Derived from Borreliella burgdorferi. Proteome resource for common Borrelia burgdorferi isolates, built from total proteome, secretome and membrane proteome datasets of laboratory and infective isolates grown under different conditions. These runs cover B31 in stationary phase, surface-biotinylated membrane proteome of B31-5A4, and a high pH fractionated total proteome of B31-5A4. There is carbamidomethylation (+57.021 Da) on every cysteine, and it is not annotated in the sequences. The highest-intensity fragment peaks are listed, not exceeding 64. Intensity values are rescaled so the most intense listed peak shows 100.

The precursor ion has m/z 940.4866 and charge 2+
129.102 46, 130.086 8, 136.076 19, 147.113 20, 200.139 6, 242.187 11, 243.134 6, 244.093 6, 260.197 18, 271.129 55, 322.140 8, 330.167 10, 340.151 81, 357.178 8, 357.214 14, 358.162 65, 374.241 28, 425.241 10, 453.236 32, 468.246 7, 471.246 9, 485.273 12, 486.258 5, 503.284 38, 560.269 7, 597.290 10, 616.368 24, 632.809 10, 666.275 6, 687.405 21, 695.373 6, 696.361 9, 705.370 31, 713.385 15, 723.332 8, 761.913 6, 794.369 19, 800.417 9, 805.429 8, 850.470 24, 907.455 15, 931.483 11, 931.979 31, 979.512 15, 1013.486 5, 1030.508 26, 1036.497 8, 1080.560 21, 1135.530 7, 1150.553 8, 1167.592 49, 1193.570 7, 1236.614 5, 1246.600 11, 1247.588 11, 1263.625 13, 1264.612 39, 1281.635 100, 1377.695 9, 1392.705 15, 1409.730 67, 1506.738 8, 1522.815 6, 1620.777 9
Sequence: (ac)-IDKTVKQ(deam)T(ph)NILDQIK
Posterior probability: 0.55
Could also be: (ac)-IDKTVKQT(ph)N(deam)ILDQIK - 0.30
Ions assigned under the best match:
129.102	y1-H2O
130.086	y1-NH3
147.113	y1
242.187	y2-H2O
243.134	a2
260.197	y2
271.129	b2
357.178	int. LDQ
357.214	int. VKQ(deam)
485.273	y4-H2O
486.258	y4-NH3
503.284	y4
616.368	y5
632.809	b10^2
761.913	b13-H3PO4^2
805.429	y13^2
931.483	parent-H2O^2
931.979	parent-NH3^2
1135.530	y9-H2O
1236.614	a10
1246.600	b10-H2O
1247.588	b10-NH3
1263.625	y10-H2O
1264.612	b10
1281.635	y10
1377.695	b11
1522.815	b13-H3PO4
1620.777	b13